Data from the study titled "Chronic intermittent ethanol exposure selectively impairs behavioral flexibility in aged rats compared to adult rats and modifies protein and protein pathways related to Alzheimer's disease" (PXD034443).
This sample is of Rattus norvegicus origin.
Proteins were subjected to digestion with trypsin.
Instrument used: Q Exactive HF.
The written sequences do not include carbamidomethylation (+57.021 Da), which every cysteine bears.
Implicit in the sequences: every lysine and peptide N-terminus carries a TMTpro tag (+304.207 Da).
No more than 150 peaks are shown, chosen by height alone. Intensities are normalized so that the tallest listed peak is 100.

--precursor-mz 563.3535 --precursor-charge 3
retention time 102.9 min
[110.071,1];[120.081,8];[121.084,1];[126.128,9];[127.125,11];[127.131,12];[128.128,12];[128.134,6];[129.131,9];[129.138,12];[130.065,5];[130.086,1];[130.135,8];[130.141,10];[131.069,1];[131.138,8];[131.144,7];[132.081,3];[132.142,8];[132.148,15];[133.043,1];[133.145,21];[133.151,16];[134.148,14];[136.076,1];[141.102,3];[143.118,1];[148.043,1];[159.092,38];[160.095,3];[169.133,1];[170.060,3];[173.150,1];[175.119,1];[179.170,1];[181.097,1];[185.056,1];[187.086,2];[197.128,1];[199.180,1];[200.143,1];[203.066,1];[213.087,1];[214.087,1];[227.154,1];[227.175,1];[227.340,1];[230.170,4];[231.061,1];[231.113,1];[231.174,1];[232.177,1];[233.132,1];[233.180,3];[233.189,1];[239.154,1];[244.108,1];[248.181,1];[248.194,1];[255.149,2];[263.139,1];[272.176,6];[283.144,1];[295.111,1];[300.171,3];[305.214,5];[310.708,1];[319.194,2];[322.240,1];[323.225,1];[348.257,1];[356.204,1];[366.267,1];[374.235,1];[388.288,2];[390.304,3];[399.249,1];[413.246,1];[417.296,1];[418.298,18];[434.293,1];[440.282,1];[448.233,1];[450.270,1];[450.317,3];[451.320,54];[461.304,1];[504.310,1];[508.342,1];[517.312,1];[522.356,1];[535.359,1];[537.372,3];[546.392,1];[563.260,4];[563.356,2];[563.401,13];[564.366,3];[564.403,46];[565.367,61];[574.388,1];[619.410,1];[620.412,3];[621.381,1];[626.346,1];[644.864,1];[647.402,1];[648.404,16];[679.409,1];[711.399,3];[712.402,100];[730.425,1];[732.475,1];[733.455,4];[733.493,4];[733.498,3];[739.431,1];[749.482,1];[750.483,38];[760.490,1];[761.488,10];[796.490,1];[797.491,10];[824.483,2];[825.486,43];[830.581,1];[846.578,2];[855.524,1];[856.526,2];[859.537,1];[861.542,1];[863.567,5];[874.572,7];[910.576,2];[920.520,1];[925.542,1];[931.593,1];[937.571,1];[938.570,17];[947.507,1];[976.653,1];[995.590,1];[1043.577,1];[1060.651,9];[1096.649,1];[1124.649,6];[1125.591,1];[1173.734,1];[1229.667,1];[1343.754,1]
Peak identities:
- imm. F, 120.081
- imm. F isotope, 121.084
- reporter ion, 126.128
- reporter ion, 127.125
- reporter ion, 127.131
- reporter ion, 128.128
- reporter ion, 128.134
- reporter ion, 129.131
- reporter ion, 129.138
- reporter ion, 130.135
- reporter ion, 130.141
- reporter ion, 131.138
- reporter ion, 131.144
- reporter ion, 132.142
- reporter ion, 132.148
- reporter ion, 133.145
- reporter ion, 133.151
- reporter ion, 134.148
- imm. W, 159.092
- imm. W isotope, 160.095
- int IL-CO, 199.180
- int IL, 227.175
- int LW-CO, 272.176
- int FM(+15.99), 295.111
- int LW, 300.171
- cleaved tag, 305.214
- a1, 390.304
- b1, 418.298
- y1-NH3, 434.293
- y1, 451.320
- a2, 537.372
- y2-H2O, 546.392
- prec³⁺, 563.356
- b2, 565.367
- b3-CH4SO, 648.404
- b3, 712.402
- y3-H2O, 732.475
- y3-NH3, 733.455
- y3, 750.483
- b4-CH4SO, 761.488
- a4, 797.491
- b4, 825.486
- y4, 863.567
- b5-CH4SO, 874.572
- a5, 910.576
- b5, 938.570
- y5, 976.653
- b6-CH4SO, 1060.651
- a6, 1096.649
- b6, 1124.649
- b7-CH4SO, 1173.734
Likeliest peptide: LFM(+15.99)ILWLK
Probability: 0.99
Lower-ranked matches: none close
Mods: oxidation on M3; Formula: C71[13C]14H136N12[15N]4O16S; Theoretical neutral mass: 1687.0392 Da; Mass error: -0.3 ppm; Share of listed intensity explained: 81%; Residues the ladder does not order: none